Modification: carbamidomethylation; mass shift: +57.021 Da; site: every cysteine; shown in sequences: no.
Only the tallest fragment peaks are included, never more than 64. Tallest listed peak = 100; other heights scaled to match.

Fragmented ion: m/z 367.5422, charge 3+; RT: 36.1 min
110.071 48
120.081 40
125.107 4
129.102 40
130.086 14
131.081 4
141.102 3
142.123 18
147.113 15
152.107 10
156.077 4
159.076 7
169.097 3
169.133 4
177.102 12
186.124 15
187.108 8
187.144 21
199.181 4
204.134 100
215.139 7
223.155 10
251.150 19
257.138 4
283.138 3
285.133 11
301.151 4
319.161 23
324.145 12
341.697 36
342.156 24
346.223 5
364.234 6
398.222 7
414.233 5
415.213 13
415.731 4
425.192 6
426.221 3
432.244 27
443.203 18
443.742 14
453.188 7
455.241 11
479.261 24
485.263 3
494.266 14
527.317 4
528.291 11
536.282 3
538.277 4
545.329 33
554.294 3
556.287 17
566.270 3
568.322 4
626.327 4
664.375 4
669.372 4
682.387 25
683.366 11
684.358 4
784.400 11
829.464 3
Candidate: LTGFHLLDGK (prob. 99%)
Mods: none
Calculated mass: 1099.6026 Da
Precursor error: +2.0 ppm
Intensity explained: 81%
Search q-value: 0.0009
Observed mass: 1099.605 Da
Residues whose order the peaks leave open: none
Peak annotations:
147.113 → y1
204.134 → y2
319.161 → y3
432.244 → y4
545.329 → y5
682.387 → y6
341.697 → y6^2
829.464 → y7
443.742 → y8^2
494.266 → y9^2
215.139 → b2
556.287 → b5
669.372 → b6
129.102 → y1-H2O
130.086 → y1-NH3
186.124 → y2-H2O
187.108 → y2-NH3
301.151 → y3-H2O
414.233 → y4-H2O
527.317 → y5-H2O
664.375 → y6-H2O
485.263 → y9-H2O^2
538.277 → b5-H2O
187.144 → a2
528.291 → a5
131.081 → int TG-CO
159.076 → int TG
223.155 → int HL-CO
251.150 → int HL
257.138 → int FH-CO
285.133 → int FH
342.156 → int GFH
364.234 → int HLL
398.222 → int FHL
443.203 → int TGFH
455.241 → int GFHL
479.261 → int HLLD
110.071 → immonium H
120.081 → immonium F

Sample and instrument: The sample: run type: standard; material: synthetic tryptic peptide pool. Mass spectrometer Orbitrap Fusion ETD, fragmentation HCD. The peptides are synthetic standards.